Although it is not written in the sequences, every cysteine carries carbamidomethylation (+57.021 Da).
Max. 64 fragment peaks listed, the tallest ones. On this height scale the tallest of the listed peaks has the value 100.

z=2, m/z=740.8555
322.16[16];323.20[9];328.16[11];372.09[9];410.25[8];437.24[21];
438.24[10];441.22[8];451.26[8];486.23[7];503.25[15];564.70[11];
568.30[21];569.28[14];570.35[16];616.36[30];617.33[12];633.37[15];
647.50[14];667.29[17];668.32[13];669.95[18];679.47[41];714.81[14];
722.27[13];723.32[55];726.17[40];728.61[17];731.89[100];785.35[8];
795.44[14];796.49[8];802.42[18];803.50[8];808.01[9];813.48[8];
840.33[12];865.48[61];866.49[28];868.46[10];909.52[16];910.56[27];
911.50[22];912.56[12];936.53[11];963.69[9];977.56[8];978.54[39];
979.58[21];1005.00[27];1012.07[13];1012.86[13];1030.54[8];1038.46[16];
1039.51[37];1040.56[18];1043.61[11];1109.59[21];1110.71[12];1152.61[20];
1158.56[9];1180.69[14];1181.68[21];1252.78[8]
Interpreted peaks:
b4: 372.09
y4: 451.26
b5-NH3: 486.23
b5: 503.25
b6: 616.36
b6 isotope: 617.33
y6: 679.47
parent-H2O++: 731.89
b7-NH3: 785.35
b7: 802.42
b7 isotope: 803.50
y7: 865.48
y7 isotope: 866.49
y8: 978.54
y8 isotope: 979.58
b9: 1030.54
y9: 1109.59
y9 isotope: 1110.71
y10: 1180.69
Peptide: DGQAMLWDLNEGK(+4.03) (prob. 99%)
Formula: C63H93[2H]4N17O22S
Intensity explained: 39%
Backbone bonds with an ion: 6 of 12
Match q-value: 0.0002
Source protein: Small ribosomal subunit protein RACK1 (RACK1, P63244)
Position in protein: 213-225
Protein's organism: Homo sapiens

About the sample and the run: The sample was obtained from Homo sapiens. The sample: strain: Flp-In T-REx 293; material: cells; time: 3 h induction. The protease here was trypsin. Acquisition was done on LTQ Orbitrap Elite. MS2 resolution: low (0.5 m/z tolerance).